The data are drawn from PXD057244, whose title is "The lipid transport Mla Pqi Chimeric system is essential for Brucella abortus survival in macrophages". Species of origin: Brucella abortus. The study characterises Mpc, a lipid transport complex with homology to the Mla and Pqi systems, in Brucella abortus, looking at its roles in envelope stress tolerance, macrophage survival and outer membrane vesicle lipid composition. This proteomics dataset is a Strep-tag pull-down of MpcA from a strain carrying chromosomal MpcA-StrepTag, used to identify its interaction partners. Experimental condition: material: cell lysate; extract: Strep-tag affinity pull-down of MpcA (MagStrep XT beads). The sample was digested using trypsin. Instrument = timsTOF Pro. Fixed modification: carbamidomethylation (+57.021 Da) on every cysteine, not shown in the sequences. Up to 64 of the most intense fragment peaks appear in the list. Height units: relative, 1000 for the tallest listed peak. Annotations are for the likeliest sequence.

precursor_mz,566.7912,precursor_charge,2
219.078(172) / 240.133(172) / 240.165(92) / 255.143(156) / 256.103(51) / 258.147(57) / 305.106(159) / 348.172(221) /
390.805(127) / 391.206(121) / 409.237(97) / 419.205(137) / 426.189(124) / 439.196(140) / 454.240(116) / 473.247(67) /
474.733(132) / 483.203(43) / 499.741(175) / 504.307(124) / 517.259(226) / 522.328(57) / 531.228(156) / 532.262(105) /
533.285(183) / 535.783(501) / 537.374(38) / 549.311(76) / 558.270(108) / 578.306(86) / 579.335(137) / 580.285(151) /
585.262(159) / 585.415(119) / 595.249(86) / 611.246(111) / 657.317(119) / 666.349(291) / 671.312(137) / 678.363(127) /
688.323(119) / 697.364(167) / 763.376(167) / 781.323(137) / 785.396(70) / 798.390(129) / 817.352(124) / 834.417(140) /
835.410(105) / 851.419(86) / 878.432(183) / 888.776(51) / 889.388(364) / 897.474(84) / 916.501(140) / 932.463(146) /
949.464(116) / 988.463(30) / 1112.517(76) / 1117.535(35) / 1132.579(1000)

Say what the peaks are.
255.143: y2 +HV, 697.364: y6, 834.417: y7 +H, 474.733: y8²⁺ +N, 549.311: b5, 678.363: b6 +E, 878.432: b8 +EA, 419.205: b4-NH3, 499.741: b9-NH3²⁺, 558.270: p-NH3²⁺, 1132.579: p

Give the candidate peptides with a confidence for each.
ALNHIEEAHV
Conf.: 99%

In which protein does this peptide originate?
RNA polymerase sigma factor RpoH (rpoH, Q57BM6), residues 294 to 303.

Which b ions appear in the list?
b5, b6 and b8.